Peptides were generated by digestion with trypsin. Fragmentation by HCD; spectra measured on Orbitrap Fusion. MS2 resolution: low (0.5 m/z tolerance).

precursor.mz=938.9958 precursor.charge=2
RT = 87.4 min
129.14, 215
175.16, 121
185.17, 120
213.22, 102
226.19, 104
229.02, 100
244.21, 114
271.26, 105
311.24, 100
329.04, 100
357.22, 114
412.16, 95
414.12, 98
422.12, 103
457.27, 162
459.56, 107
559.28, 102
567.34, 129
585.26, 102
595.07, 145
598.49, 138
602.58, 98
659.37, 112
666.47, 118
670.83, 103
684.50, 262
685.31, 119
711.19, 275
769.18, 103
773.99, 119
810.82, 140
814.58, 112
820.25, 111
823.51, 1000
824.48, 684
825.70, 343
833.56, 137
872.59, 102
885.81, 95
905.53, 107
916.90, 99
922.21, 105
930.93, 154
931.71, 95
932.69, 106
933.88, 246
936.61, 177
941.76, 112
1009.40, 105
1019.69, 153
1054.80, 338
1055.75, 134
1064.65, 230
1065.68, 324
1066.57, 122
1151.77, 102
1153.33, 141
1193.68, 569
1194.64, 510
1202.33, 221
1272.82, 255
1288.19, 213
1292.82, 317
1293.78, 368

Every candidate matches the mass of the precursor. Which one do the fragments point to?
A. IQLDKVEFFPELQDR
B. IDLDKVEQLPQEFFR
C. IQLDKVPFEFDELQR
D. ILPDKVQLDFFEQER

Answer: B
Matched b and y ions stand at 3 for A, 15 for B, 5 for C and 5 for D.

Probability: 99%
Peak annotations:
m/z 175.16: y1
m/z 598.49: y4
m/z 823.51: y6
m/z 936.61: y7
m/z 1064.65: y8
m/z 1193.68: y9
m/z 1292.82: y10
m/z 711.19: y11²⁺
m/z 457.27: b4
m/z 684.50: b6
m/z 1054.80: b9
m/z 1151.77: b10
m/z 567.34: b5-H2O
m/z 666.47: b6-H2O
m/z 685.31: b6+i
m/z 824.48: y6+i
m/z 1055.75: b9+i
m/z 1194.64: y9+i